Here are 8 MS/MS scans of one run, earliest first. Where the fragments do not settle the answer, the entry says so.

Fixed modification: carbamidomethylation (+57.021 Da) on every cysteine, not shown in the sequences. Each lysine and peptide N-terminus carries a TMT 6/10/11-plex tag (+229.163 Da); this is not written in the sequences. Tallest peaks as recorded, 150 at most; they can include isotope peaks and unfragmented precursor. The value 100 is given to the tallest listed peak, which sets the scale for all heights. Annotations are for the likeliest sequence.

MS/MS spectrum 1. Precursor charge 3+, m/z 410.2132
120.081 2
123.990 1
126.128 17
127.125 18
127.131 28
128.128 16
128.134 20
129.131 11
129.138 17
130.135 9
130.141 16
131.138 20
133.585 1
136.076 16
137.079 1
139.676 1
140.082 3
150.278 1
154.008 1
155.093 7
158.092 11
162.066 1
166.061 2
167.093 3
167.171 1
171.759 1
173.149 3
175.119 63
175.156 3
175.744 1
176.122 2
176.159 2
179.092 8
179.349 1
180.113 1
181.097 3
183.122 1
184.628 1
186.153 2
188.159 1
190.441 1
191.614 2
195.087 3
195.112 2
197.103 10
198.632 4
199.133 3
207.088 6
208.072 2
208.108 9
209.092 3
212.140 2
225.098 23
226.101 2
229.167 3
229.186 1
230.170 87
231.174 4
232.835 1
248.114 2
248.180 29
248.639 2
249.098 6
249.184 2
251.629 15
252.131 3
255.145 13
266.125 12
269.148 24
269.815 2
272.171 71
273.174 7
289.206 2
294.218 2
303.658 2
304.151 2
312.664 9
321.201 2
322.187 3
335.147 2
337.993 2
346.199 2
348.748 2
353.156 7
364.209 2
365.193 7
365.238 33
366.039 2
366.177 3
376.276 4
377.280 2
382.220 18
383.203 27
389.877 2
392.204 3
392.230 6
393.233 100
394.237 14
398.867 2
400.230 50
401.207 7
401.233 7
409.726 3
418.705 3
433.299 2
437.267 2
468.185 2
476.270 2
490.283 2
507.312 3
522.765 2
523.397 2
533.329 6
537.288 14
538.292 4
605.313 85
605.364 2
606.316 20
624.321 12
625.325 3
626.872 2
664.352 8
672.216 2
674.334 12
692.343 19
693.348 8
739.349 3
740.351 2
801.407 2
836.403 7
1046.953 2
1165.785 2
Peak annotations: 175.119 [y_1 +R], 272.171 [y_2 +P], 400.230 [y_3 +Q], 537.288 [y_4 +H], 269.148 [y_4^2], 624.321 [y_5 +S], 312.664 [y_5^2], 739.349 [y_6 +D], 836.403 [y_7 +P], 418.705 [y_7^2], 393.233 [b_1 +Y], 490.283 [b_2 +P], 605.313 [b_3 +D], 692.343 [b_4 +S], 158.092 [y_1-17], 255.145 [y_2-17], 382.220 [y_3-18], 383.203 [y_3-17], 303.658 [y_5-18^2], 304.151 [y_5-17^2], 674.334 [b_4-18], 365.238 [a_1], 664.352 [a_4], 197.103 [internal SH-28], 207.088 [internal SH-18], 225.098 [internal SH], 266.125 [internal HQ], 335.147 [internal SHQ-18], 353.156 [internal SHQ], 468.185 [internal DSHQ], 136.076 [imm Y], 230.170 [intact tag], 126.128 [reporter], 127.125 [reporter], 127.131 [reporter], 128.128 [reporter], 128.134 [reporter], 129.131 [reporter], 129.138 [reporter], 130.135 [reporter], 130.141 [reporter], 131.138 [reporter], 137.079 [imm Y iso1], 176.122 [y_1 iso1], 226.101 [internal SH iso1], 231.174 [intact tag iso1], 273.174 [y_2 iso1], 394.237 [b_1 iso1], 401.233 [y_3 iso1], 538.292 [y_4 iso1], 606.316 [b_3 iso1], 625.325 [y_5 iso1], 693.348 [b_4 iso1], 740.351 [y_6 iso1]
Peptide candidates:
1) YPDSHQPR: 0.99

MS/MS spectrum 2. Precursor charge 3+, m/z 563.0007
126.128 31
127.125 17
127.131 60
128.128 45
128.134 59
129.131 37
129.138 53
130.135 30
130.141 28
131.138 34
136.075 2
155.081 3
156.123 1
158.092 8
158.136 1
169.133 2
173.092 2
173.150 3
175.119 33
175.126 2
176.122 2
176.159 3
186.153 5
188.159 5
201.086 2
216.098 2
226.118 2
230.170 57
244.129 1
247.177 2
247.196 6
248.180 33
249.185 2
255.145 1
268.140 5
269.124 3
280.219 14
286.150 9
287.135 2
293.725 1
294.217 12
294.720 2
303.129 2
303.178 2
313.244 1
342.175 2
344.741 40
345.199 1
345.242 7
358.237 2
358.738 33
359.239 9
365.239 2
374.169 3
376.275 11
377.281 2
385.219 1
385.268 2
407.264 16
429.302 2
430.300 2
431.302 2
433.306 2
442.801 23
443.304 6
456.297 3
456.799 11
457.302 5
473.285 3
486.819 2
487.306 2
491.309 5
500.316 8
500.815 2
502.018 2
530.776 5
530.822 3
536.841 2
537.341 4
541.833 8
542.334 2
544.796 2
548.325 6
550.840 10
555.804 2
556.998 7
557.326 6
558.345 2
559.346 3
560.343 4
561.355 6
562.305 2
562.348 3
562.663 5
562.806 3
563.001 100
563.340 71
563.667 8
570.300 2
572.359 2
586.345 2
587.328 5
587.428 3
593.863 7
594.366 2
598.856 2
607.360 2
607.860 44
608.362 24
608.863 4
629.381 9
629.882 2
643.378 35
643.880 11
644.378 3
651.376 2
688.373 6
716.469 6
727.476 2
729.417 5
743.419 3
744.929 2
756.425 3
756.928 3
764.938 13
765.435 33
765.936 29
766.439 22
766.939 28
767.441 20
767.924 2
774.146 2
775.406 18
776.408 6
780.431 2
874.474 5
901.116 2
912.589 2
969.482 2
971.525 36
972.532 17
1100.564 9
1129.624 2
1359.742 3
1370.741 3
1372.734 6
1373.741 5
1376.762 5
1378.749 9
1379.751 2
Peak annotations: 175.119 [y_1 +R], 303.178 [y_2 +Q], 473.285 [y_4 +AV], 587.328 [y_5 +N], 688.373 [y_6 +T], 775.406 [y_7 +S], 874.474 [y_8 +V], 971.525 [y_9 +P], 1100.564 [y_10 +E], 587.428 [b_1 +K], 294.217 [b_1^2], 716.469 [b_2 +E], 358.738 [b_2^2], 407.264 [b_3^2 +P], 912.589 [b_4 +V], 456.799 [b_4^2], 500.316 [b_5^2 +S], 550.840 [b_6^2 +T], 607.860 [b_7^2 +N], 643.378 [b_8^2 +A], 158.092 [y_1-17], 286.150 [y_2-17], 385.219 [y_3-17], 570.300 [y_5-17], 491.309 [b_5-18^2], 541.833 [b_6-18^2], 598.856 [b_7-18^2], 556.998 [prec-18^3], 563.001 [prec^3], 216.098 [internal TN], 269.124 [internal TNA-18], 287.135 [internal TNA], 303.129 [internal STN], 374.169 [internal STNA], 230.170 [intact tag], 126.128 [reporter], 127.125 [reporter], 127.131 [reporter], 128.128 [reporter], 128.134 [reporter], 129.131 [reporter], 129.138 [reporter], 130.135 [reporter], 130.141 [reporter], 131.138 [reporter], 176.122 [y_1 iso1], 294.720 [b_1^2 iso1], 359.239 [b_2^2 iso1], 457.302 [b_4^2 iso1], 500.815 [b_5^2 iso1], 542.334 [b_6-18^2 iso1], 563.340 [prec^3 iso1], 608.362 [b_7^2 iso1], 608.863 [b_7^2 iso2], 643.880 [b_8^2 iso1], 644.378 [b_8^2 iso2], 776.408 [y_7 iso1], 972.532 [y_9 iso1]
Peptide candidates:
1) KEPVSTNAVQR: 0.99

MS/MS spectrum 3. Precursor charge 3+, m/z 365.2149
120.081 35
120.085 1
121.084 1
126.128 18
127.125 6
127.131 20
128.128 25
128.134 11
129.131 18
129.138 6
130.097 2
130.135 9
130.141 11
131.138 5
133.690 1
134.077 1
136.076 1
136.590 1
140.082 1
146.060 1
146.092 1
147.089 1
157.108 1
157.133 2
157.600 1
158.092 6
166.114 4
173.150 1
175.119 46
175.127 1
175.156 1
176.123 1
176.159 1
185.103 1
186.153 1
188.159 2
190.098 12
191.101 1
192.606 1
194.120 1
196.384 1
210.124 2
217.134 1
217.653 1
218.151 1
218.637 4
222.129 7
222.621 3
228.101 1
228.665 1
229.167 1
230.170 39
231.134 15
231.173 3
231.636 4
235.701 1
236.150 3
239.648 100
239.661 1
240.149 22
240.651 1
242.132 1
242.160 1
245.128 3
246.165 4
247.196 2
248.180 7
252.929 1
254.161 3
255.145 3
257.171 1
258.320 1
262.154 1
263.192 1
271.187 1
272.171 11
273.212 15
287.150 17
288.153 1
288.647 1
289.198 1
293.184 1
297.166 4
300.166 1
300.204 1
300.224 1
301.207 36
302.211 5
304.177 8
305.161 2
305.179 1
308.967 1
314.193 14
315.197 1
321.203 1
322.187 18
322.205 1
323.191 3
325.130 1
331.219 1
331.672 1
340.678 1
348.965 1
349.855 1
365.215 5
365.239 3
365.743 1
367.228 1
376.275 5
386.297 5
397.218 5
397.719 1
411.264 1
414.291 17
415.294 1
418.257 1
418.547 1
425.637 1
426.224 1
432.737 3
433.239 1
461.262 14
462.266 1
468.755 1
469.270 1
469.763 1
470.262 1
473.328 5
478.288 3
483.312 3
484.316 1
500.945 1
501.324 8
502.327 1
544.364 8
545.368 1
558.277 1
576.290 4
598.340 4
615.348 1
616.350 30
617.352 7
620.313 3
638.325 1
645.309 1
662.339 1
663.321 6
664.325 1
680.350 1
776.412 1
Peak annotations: 175.119 [y_1 +R], 331.219 [y_2 +R], 166.114 [y_2^2], 478.288 [y_3 +F], 239.648 [y_3^2], 680.350 [y_5 +SD], 340.678 [y_5^2], 397.218 [y_6^2 +L], 301.207 [b_1 +A], 414.291 [b_2 +L], 501.324 [b_3 +S], 616.350 [b_4 +D], 157.108 [y_1-18], 158.092 [y_1-17], 314.193 [y_2-17], 157.600 [y_2-17^2], 461.262 [y_3-17], 231.134 [y_3-17^2], 576.290 [y_4-17], 288.647 [y_4-17^2], 662.339 [y_5-18], 663.321 [y_5-17], 331.672 [y_5-18^2], 776.412 [y_6-17], 483.312 [b_3-18], 598.340 [b_4-18], 273.212 [a_1], 386.297 [a_2], 473.328 [a_3], 365.215 [prec^3], 304.177 [internal FR], 120.081 [imm F], 230.170 [intact tag], 126.128 [reporter], 127.125 [reporter], 127.131 [reporter], 128.128 [reporter], 128.134 [reporter], 129.131 [reporter], 129.138 [reporter], 130.135 [reporter], 130.141 [reporter], 131.138 [reporter], 121.084 [imm F iso1], 176.123 [y_1 iso1], 231.173 [intact tag iso1], 231.636 [y_3-17^2 iso1], 240.149 [y_3^2 iso1], 240.651 [y_3^2 iso2], 302.211 [b_1 iso1], 305.179 [internal FR iso1], 315.197 [y_2-17 iso1], 397.719 [y_6^2 iso1], 415.294 [b_2 iso1], 462.266 [y_3-17 iso1], 484.316 [b_3-18 iso1], 502.327 [b_3 iso1], 617.352 [b_4 iso1], 664.325 [y_5-17 iso1]
Peptide candidates:
1) ALSDFRR: 0.99

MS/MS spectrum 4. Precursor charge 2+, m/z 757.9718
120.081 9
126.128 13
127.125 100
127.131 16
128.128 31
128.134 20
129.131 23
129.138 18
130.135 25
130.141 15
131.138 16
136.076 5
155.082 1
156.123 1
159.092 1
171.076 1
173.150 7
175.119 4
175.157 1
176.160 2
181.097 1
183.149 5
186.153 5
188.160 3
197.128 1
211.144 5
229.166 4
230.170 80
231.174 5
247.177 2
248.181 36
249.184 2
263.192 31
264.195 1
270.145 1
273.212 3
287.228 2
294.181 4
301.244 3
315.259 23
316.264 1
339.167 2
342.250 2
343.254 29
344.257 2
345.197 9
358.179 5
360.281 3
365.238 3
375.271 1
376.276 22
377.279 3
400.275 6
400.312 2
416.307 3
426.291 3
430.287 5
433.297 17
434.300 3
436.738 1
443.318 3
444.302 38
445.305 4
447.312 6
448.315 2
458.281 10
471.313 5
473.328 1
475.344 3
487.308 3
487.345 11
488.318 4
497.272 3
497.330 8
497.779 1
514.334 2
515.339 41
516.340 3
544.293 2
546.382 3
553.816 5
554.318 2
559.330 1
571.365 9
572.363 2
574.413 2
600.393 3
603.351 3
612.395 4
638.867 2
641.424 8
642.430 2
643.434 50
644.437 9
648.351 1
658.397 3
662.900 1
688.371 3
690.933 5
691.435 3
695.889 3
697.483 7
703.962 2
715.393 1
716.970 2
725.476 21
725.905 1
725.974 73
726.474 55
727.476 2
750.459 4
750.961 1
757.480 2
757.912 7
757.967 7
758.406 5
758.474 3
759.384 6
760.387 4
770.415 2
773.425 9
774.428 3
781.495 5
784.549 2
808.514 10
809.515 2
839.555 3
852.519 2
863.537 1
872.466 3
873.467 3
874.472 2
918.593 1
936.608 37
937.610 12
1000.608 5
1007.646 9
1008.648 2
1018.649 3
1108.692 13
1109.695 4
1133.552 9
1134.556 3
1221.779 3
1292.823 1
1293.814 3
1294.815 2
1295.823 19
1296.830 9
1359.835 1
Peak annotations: 376.276 [y_1 +K], 433.297 [y_2 +G], 546.382 [y_3 +L], 643.434 [y_4 +P], 1000.608 [y_7 +PLM(+15.99)], 343.254 [b_1 +I], 444.302 [b_2 +T], 515.339 [b_3 +A], 612.395 [b_4 +P], 725.476 [b_5 +L], 726.474 [y_5-64], 839.555 [y_6-64], 936.608 [y_7-64], 1007.646 [y_8-64], 1108.692 [y_9-64], 426.291 [b_2-18], 497.330 [b_3-18], 808.514 [b_6-64], 1018.649 [b_8-64], 315.259 [a_1], 416.307 [a_2], 487.345 [a_3], 697.483 [a_5], 725.974 [prec-64^2], 757.967 [prec^2], 270.145 [internal TAP], 358.179 [internal PLM(+15.99)], 230.170 [intact tag], 126.128 [reporter], 127.125 [reporter], 127.131 [reporter], 128.128 [reporter], 128.134 [reporter], 129.131 [reporter], 129.138 [reporter], 130.135 [reporter], 130.141 [reporter], 131.138 [reporter], 231.174 [intact tag iso1], 316.264 [a_1 iso1], 344.257 [b_1 iso1], 377.279 [y_1 iso1], 434.300 [y_2 iso1], 445.305 [b_2 iso1], 516.340 [b_3 iso1], 644.437 [y_4 iso1], 727.476 [y_5-64 iso1], 758.474 [prec^2 iso1], 809.515 [b_6-64 iso1], 937.610 [y_7-64 iso1], 1008.648 [y_8-64 iso1], 1109.695 [y_9-64 iso1]
Peptide candidates:
1) ITAPLM(+15.99)PLGK: 0.99

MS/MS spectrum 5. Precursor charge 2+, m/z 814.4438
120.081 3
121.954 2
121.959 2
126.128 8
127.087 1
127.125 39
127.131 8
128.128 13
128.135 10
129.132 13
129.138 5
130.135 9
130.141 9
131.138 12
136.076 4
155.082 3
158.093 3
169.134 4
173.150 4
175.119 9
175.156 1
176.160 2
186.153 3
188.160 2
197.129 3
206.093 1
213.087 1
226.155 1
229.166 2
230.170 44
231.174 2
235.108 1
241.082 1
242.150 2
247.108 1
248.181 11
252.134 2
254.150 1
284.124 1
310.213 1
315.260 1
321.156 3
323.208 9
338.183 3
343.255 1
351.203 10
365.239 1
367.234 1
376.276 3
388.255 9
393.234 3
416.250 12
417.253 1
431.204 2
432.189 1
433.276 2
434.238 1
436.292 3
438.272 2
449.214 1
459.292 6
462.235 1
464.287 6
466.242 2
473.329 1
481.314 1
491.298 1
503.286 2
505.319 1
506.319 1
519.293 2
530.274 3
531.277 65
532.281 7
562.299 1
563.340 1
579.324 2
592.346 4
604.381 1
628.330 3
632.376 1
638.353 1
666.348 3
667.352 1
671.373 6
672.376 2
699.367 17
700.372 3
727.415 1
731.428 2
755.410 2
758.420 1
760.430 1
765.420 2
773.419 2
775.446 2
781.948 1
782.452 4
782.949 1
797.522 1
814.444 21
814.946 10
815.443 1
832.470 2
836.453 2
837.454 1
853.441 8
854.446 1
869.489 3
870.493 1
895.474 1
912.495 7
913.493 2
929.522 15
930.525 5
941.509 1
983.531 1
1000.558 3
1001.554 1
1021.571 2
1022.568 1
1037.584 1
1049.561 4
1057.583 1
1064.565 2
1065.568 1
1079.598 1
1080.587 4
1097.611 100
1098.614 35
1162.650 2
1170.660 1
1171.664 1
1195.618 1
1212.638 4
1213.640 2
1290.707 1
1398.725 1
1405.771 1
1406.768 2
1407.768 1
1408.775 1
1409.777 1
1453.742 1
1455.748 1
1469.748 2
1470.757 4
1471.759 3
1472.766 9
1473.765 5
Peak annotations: 175.119 [y_1 +R], 338.183 [y_2 +Y], 466.242 [y_3 +Q], 579.324 [y_4 +L], 775.446 [y_6 +PV], 832.470 [y_7 +G], 929.522 [y_8 +P], 1000.558 [y_9 +A], 1097.611 [y_10 +P], 1212.638 [y_11 +D], 416.250 [b_1 +W], 531.277 [b_2 +D], 628.330 [b_3 +P], 699.367 [b_4 +A], 853.441 [b_6 +PG], 1049.561 [b_8 +PV], 1162.650 [b_9 +L], 1290.707 [b_10 +Q], 158.093 [y_1-17], 321.156 [y_2-17], 449.214 [y_3-17], 562.299 [y_4-17], 758.420 [y_6-17], 912.495 [y_8-17], 983.531 [y_9-17], 1080.587 [y_10-17], 1195.618 [y_11-17], 388.255 [a_1], 503.286 [a_2], 671.373 [a_4], 1021.571 [a_8], 814.444 [prec^2], 127.087 [internal PG-28], 155.082 [internal PG], 169.134 [internal PV-28], 197.129 [internal PV], 213.087 [internal DP], 242.150 [internal LQ], 252.134 [internal PGP], 254.150 [internal GPV], 284.124 [internal DPA], 310.213 [internal PVL], 351.203 [internal PGPV], 367.234 [internal GPVL], 438.272 [internal PVLQ], 464.287 [internal PGPVL], 519.293 [internal PAPGPV], 592.346 [internal PGPVLQ], 136.076 [imm Y], 230.170 [intact tag], 126.128 [reporter], 127.125 [reporter], 127.131 [reporter], 128.128 [reporter], 128.135 [reporter], 129.132 [reporter], 129.138 [reporter], 130.135 [reporter], 130.141 [reporter], 131.138 [reporter], 231.174 [intact tag iso1], 417.253 [b_1 iso1], 532.281 [b_2 iso1], 672.376 [a_4 iso1], 700.372 [b_4 iso1], 814.946 [prec^2 iso1], 815.443 [prec^2 iso2], 854.446 [b_6 iso1], 913.493 [y_8-17 iso1], 930.525 [y_8 iso1], 1001.554 [y_9 iso1], 1022.568 [a_8 iso1], 1098.614 [y_10 iso1], 1213.640 [y_11 iso1]
Peptide candidates:
1) WDPAPGPVLQYR: 0.99

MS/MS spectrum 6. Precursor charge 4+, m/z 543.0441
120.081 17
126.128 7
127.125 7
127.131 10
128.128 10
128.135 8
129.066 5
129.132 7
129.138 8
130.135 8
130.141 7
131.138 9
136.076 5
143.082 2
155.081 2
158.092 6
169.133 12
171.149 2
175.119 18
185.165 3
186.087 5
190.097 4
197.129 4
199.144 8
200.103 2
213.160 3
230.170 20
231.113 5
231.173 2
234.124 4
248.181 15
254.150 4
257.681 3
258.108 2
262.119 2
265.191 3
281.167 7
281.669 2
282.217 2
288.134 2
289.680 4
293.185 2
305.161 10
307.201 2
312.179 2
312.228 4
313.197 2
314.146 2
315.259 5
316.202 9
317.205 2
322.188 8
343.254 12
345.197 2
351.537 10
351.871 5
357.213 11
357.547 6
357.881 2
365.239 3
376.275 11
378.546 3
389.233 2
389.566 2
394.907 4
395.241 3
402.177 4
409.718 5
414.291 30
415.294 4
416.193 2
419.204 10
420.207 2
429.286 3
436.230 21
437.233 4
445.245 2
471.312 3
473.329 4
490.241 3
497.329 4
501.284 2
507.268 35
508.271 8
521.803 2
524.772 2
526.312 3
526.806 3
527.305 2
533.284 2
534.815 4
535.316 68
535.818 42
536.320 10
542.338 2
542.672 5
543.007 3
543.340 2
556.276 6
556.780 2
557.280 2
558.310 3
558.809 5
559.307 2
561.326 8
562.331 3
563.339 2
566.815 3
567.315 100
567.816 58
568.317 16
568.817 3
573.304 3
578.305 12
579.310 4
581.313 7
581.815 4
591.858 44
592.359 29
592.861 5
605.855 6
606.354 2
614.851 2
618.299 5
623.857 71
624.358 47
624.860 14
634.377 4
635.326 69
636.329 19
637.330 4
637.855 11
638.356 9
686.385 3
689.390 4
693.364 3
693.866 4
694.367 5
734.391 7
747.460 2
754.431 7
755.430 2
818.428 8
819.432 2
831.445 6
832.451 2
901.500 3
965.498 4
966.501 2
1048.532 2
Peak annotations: 175.119 [y_1 +R], 322.188 [y_2 +F], 436.230 [y_3 +N], 507.268 [y_4 +A], 578.305 [y_5 +A], 635.326 [y_6 +G], 734.391 [y_7 +V], 831.445 [y_8 +P], 343.254 [b_1 +L], 414.291 [b_2 +A], 561.326 [b_3 +M(+15.99)], 689.390 [b_4 +Q], 818.428 [b_5 +E], 965.498 [b_6 +F], 158.092 [y_1-17], 305.161 [y_2-17], 419.204 [y_3-17], 490.241 [y_4-17], 618.299 [y_6-17], 497.329 [b_3-64], 754.431 [b_5-64], 901.500 [b_6-64], 1048.532 [b_7-64], 315.259 [a_1], 200.103 [internal GAA], 254.150 [internal PVG], 314.146 [internal GAAN], 120.081 [imm F], 230.170 [intact tag], 126.128 [reporter], 127.125 [reporter], 127.131 [reporter], 128.128 [reporter], 128.135 [reporter], 129.132 [reporter], 129.138 [reporter], 130.135 [reporter], 130.141 [reporter], 131.138 [reporter], 231.173 [intact tag iso1], 415.294 [b_2 iso1], 420.207 [y_3-17 iso1], 437.233 [y_3 iso1], 508.271 [y_4 iso1], 562.331 [b_3 iso1], 563.339 [b_3 iso2], 579.310 [y_5 iso1], 636.329 [y_6 iso1], 637.330 [y_6 iso2], 755.430 [b_5-64 iso1], 819.432 [b_5 iso1], 832.451 [y_8 iso1], 966.501 [b_6 iso1]
Peptide candidates:
1) LAM(+15.99)QEFM(+15.99)ILPVGAANFR: 0.90

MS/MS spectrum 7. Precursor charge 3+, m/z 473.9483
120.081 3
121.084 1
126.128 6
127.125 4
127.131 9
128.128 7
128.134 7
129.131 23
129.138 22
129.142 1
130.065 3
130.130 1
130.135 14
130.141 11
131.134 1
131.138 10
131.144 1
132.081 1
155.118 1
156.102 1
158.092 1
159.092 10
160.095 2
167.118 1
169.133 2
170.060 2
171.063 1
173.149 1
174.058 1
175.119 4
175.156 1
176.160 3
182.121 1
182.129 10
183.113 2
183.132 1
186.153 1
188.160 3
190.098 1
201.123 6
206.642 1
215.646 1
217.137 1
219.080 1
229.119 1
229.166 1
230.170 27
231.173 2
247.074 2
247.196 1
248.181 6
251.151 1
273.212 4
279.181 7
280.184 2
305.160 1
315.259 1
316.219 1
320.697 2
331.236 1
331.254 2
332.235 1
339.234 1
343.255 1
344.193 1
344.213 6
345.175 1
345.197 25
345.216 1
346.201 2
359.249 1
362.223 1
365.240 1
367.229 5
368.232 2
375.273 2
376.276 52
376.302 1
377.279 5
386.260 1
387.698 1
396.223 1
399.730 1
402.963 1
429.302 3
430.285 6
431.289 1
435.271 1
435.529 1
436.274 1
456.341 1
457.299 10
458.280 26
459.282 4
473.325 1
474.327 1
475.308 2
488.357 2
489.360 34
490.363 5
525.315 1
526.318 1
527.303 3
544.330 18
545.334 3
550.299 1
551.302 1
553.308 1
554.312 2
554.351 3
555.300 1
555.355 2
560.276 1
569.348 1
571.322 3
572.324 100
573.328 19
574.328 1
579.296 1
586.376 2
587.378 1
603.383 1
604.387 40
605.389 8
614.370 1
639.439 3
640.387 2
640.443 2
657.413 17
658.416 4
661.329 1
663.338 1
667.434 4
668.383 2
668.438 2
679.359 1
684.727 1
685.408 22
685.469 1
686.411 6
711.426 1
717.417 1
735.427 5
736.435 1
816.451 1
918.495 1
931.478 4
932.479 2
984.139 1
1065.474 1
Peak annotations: 376.276 [y_1 +K], 489.360 [y_2 +I], 604.387 [y_3 +D], 735.427 [y_4 +M], 345.197 [b_1 +D], 458.280 [b_2 +L], 572.324 [b_3 +N], 685.408 [b_4 +L], 816.451 [b_5 +M], 931.478 [b_6 +D], 359.249 [y_1-17], 586.376 [y_3-18], 717.417 [y_4-18], 554.312 [b_3-18], 555.300 [b_3-17], 668.383 [b_4-17], 430.285 [a_2], 544.330 [a_3], 657.413 [a_4], 201.123 [internal DI-28], 219.080 [internal MD-28], 229.119 [internal DI], 247.074 [internal MD], 230.170 [intact tag], 126.128 [reporter], 127.125 [reporter], 127.131 [reporter], 128.128 [reporter], 128.134 [reporter], 129.131 [reporter], 129.138 [reporter], 129.142 [reporter], 130.130 [reporter], 130.135 [reporter], 130.141 [reporter], 131.134 [reporter], 131.138 [reporter], 131.144 [reporter], 231.173 [intact tag iso1], 346.201 [b_1 iso1], 377.279 [y_1 iso1], 431.289 [a_2 iso1], 459.282 [b_2 iso1], 490.363 [y_2 iso1], 545.334 [a_3 iso1], 573.328 [b_3 iso1], 574.328 [b_3 iso2], 587.378 [y_3-18 iso1], 605.389 [y_3 iso1], 658.416 [a_4 iso1], 686.411 [b_4 iso1], 736.435 [y_4 iso1], 932.479 [b_6 iso1]
Peptide candidates:
1) DLNLMDIK: 0.80
2) DLNIMDIK: 0.15

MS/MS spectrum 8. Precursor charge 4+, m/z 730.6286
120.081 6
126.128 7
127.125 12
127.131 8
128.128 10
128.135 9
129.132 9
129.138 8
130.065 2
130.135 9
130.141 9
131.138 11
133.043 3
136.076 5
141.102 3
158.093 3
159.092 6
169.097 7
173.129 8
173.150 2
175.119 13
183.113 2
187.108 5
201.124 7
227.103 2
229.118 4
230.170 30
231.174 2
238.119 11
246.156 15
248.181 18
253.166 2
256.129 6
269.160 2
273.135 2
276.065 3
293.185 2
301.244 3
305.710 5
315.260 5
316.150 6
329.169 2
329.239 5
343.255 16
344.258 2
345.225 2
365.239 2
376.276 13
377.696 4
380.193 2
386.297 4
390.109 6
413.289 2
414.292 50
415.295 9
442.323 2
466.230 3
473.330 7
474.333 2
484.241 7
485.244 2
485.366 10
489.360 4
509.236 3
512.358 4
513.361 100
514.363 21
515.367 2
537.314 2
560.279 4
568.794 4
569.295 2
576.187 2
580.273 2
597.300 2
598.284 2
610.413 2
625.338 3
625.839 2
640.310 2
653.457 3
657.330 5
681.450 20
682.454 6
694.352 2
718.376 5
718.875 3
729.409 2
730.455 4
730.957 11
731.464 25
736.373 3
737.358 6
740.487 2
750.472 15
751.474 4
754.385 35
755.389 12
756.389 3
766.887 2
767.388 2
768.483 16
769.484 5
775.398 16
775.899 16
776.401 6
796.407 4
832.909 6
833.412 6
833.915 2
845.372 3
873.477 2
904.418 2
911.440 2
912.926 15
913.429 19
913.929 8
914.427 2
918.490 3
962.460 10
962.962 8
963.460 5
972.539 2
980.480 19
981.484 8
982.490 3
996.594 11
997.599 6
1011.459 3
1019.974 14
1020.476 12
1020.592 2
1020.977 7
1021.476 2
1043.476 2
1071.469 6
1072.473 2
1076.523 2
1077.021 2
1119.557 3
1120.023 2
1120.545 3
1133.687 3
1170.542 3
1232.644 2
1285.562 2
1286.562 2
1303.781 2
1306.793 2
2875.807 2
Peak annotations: 175.119 [y_1 +R], 246.156 [y_2 +A], 560.279 [y_5 +GQE], 657.330 [y_6 +P], 329.169 [y_6^2], 754.385 [y_7 +P], 377.696 [y_7^2], 980.480 [y_9 +PE], 568.794 [y_10^2 +R], 625.338 [y_11^2 +L], 718.376 [y_12^2 +W], 775.398 [y_13^2 +N], 832.909 [y_14^2 +D], 912.926 [y_15^2 +C], 962.460 [y_16^2 +V], 1019.974 [y_17^2 +D], 1076.523 [y_18^2 +L], 1120.023 [y_19^2 +S], 343.255 [b_1 +L], 414.292 [b_2 +A], 513.361 [b_3 +V], 610.413 [b_4 +P], 681.450 [b_5 +A], 768.483 [b_6 +S], 996.594 [b_8 +LD], 158.093 [y_1-17], 485.244 [y_4-18], 640.310 [y_6-17], 736.373 [y_7-18], 737.358 [y_7-17], 1119.557 [y_10-17], 1232.644 [y_11-17], 766.887 [y_13-17^2], 904.418 [y_15-17^2], 1011.459 [y_17-17^2], 750.472 [b_6-18], 315.260 [a_1], 386.297 [a_2], 485.366 [a_3], 653.457 [a_5], 740.487 [a_6], 141.102 [internal PA-28], 169.097 [internal PA], 173.129 [internal SL-28], 183.113 [internal SL-18], 201.124 [internal SL], 227.103 [internal PE], 229.118 [internal LD], 238.119 [internal PAS-18], 256.129 [internal PAS], 276.065 [internal CD], 316.150 [internal SLD], 380.193 [internal PPGQ], 390.109 [internal CDN], 484.241 [internal PASLD], 509.236 [internal PPGQE], 576.187 [internal CDNW], 580.273 [internal PPGQEA], 133.043 [imm C(cam)], 159.092 [imm W], 230.170 [intact tag], 126.128 [reporter], 127.125 [reporter], 127.131 [reporter], 128.128 [reporter], 128.135 [reporter], 129.132 [reporter], 129.138 [reporter], 130.135 [reporter], 130.141 [reporter], 131.138 [reporter], 231.174 [intact tag iso1], 344.258 [b_1 iso1], 415.295 [b_2 iso1], 514.363 [b_3 iso1], 515.367 [b_3 iso2], 569.295 [y_10^2 iso1], 625.839 [y_11^2 iso1], 682.454 [b_5 iso1], 718.875 [y_12^2 iso1], 751.474 [b_6-18 iso1], 755.389 [y_7 iso1], 756.389 [y_7 iso2], 767.388 [y_13-17^2 iso1], 769.484 [b_6 iso1], 775.899 [y_13^2 iso1], 776.401 [y_13^2 iso2], 833.412 [y_14^2 iso1], 833.915 [y_14^2 iso2], 913.429 [y_15^2 iso1], 913.929 [y_15^2 iso2], 914.427 [y_15^2 iso3], 962.962 [y_16^2 iso1], 963.460 [y_16^2 iso2], 981.484 [y_9 iso1], 982.490 [y_9 iso2], 997.599 [b_8 iso1], 1020.476 [y_17^2 iso1], 1020.977 [y_17^2 iso2], 1021.476 [y_17^2 iso3], 1077.021 [y_18^2 iso1]
Peptide candidates:
1) LAVPASLDVCDNWLRPEPPGQEAR: 0.99

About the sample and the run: The sample was obtained from Homo sapiens. Conditions of this sample: material: lung tissue; clinical group: never-smoker lung adenocarcinoma without EGFR or ALK alteration; extract: tryptic peptides, high-pH reversed-phase fraction, global proteome; fraction: 1. The protein sample was treated with trypsin for digestion. Instrument: Q Exactive; fragmentation: HCD.